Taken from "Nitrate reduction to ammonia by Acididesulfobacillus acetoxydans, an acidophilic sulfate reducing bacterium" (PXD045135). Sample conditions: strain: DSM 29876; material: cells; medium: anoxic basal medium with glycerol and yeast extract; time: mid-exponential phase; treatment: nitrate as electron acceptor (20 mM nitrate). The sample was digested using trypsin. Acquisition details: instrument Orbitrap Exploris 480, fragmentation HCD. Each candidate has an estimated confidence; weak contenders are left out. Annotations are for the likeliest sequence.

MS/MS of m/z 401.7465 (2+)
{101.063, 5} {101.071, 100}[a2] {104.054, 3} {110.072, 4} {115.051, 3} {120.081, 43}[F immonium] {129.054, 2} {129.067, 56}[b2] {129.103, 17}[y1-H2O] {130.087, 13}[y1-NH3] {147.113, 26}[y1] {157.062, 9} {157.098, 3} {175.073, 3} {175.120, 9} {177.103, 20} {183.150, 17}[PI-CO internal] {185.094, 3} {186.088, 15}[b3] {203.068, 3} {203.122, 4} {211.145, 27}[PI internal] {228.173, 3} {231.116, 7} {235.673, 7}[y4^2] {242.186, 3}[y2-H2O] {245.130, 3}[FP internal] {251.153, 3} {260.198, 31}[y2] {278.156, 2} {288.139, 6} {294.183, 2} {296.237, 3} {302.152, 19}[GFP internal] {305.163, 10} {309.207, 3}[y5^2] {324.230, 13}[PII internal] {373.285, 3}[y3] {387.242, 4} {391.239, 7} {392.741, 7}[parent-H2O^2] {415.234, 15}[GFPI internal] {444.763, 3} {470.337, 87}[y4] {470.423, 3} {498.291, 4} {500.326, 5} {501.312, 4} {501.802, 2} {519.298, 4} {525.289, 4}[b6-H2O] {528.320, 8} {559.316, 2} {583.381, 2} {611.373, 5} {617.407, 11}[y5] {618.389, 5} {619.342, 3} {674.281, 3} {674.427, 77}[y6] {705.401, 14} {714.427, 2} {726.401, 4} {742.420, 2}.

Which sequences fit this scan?
- GAGFPIIK [0.99]